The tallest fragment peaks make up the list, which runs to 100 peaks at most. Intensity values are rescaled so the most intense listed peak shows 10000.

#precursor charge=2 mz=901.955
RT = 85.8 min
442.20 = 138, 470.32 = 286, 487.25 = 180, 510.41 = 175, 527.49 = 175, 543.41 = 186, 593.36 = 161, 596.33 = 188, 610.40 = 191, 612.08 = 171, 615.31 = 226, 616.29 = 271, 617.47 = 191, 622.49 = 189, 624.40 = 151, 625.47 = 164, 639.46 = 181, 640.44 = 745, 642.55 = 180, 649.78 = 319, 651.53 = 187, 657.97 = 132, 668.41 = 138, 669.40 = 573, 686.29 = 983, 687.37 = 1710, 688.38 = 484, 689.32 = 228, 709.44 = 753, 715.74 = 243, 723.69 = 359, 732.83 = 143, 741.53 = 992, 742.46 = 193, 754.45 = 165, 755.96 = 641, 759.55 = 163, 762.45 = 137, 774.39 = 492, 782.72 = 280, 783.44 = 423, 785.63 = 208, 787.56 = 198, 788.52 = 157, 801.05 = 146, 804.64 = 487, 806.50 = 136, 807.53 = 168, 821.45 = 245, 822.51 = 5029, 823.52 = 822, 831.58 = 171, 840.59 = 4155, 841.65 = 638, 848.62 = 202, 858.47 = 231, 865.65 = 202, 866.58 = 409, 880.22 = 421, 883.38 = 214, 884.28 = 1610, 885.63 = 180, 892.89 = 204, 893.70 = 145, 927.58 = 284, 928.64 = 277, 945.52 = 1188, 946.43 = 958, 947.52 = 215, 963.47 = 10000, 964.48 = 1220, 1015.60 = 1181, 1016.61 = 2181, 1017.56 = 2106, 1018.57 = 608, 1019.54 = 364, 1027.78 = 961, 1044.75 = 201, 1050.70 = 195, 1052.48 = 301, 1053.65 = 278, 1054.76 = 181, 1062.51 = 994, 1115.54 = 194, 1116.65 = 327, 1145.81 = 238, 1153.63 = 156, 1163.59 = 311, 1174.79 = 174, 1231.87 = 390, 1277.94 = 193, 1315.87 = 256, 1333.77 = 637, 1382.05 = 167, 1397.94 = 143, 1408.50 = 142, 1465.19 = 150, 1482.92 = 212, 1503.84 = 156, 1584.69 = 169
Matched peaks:
y8: 866.58
y9 +P: 963.47
y10 +V: 1062.51
y11 +T: 1163.59
y13 +GL: 1333.77
b5: 470.32
b7 +GL: 640.44
b8 +T: 741.53
b9 +V: 840.59
b15: 1482.92
y9-H2O: 945.52
b9-H2O: 822.51
b8 M+1: 742.46
b9-H2O M+1: 823.52
b9 M+1: 841.65
y9 M+1: 964.48
Putative IDs:
1. VAEGLGLTVPSEDLTTNS 99%
Formula: C76H127N19O31
Theoretical neutral mass: 1801.8945 Da
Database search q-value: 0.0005
Protein match: Catalase (HNR31_002477, A0A7V9Z7W0)
Protein's organism: Thermaerobacillus caldiproteolyticus
Measured neutral mass: 1801.895 Da

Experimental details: Material from Thermaerobacillus caldiproteolyticus was analysed. Culture supernatant after 12 h at 55°C in casein medium; proteins precipitated with TCA/acetone, denatured in guanidine-HCl, reduced, alkylated, trypsin digested, ZipTip C18 desalted; LC-MS/MS on LTQ Orbitrap Elite. The proteins underwent trypsin digestion. Fragmentation by CID; spectra measured on LTQ Orbitrap Elite. The fragment scans are low resolution (about ±0.5 m/z).